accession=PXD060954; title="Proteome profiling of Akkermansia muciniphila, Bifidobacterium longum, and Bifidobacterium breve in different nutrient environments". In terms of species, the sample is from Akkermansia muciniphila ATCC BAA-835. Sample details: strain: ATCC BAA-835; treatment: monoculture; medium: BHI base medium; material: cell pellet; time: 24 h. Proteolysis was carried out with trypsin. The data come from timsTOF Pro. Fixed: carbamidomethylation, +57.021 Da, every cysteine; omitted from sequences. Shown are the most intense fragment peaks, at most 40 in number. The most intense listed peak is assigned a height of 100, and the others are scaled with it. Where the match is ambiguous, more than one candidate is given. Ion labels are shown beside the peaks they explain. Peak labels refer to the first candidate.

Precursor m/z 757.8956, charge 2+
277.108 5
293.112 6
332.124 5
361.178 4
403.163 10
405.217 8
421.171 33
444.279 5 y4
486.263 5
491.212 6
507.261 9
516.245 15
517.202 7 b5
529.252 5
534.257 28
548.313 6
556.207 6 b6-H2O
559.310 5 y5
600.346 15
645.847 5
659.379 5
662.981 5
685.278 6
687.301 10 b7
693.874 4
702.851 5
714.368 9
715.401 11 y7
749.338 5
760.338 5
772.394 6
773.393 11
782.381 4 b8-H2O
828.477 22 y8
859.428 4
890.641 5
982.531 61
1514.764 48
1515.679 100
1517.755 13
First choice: EGSGWGILGVDPISK (probable, 90%)
Modifications: none
Molecular formula: C68H107N17O22
Error: -0.7 ppm
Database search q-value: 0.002
Taxon: Akkermansia muciniphila
Neutral mass: 1513.777 Da
Residues whose order the peaks leave open: E1-W5, G6-I7, G9-V10, P12-K15